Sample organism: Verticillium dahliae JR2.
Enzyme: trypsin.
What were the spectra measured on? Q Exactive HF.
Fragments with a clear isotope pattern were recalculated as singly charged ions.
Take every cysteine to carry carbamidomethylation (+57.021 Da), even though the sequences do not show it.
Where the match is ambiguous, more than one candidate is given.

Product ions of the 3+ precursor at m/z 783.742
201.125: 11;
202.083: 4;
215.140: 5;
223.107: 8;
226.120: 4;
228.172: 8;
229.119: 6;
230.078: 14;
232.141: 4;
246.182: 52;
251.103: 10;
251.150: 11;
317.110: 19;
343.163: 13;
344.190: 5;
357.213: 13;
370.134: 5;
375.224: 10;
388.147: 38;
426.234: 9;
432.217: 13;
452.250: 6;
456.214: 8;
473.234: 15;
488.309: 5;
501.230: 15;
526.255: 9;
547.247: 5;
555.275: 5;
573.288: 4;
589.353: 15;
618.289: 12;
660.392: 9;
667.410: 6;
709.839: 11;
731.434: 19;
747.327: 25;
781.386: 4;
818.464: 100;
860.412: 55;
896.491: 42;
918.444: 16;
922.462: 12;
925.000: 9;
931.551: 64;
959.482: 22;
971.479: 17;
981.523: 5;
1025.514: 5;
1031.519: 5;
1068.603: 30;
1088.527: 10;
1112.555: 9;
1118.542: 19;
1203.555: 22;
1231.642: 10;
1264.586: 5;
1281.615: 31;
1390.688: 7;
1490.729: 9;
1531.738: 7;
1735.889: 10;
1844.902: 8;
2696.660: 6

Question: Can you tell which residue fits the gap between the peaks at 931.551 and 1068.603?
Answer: With a residue mass of 137.059, histidine (H) matches the gap of 137.052.

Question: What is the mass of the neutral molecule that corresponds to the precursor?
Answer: Multiplying (m/z − 1.00728) by 3 gives a neutral mass of 2348.204 Da.

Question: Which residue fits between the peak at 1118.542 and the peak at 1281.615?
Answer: The gap amounts to 163.073; the matching residue is tyrosine (Y) at residue mass 163.063.

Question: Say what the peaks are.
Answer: 246.18 y2+; 375.22 y3+; 488.31 y4+; 589.35 y5+; 660.39 y6+; 731.43 y7+; 818.46 y8+; 931.55 y9+; 1068.60 y10+; 1735.89 y15+; 925.00 y16++; 981.52 y17++; 388.15 b4+; 501.23 b5+; 971.48 b9+; 1118.54 b10+; 1281.62 b11+; 709.84 b12++; 1531.74 b13+; 228.17 y2-H2O+; 357.21 y3-H2O+; 370.13 b4-H2O+; 1264.59 b11-NH3+; 1844.90 b17-NH3+; 922.46 b17-H2O++; 473.23 a5+; 201.13 internal LS; 202.08 internal SN; 215.14 internal TL; 229.12 internal DL; 230.08 internal ND; 251.15 internal HL; 317.11 internal SND; 343.16 internal NDL

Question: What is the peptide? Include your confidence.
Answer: ASNDLLNKDFYHLSAATLEVK [very strong]

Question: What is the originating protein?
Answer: Mitochondrial outer membrane protein porin (BJF96_g2586, A0A2J8DCR5), residues 12 to 32.

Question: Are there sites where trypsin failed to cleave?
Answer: Number missed: 1, directly after K8.

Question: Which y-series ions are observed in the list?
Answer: y2, y3, y4, y5, y6, y7, y8, y9, y10, y15, y16 and y17.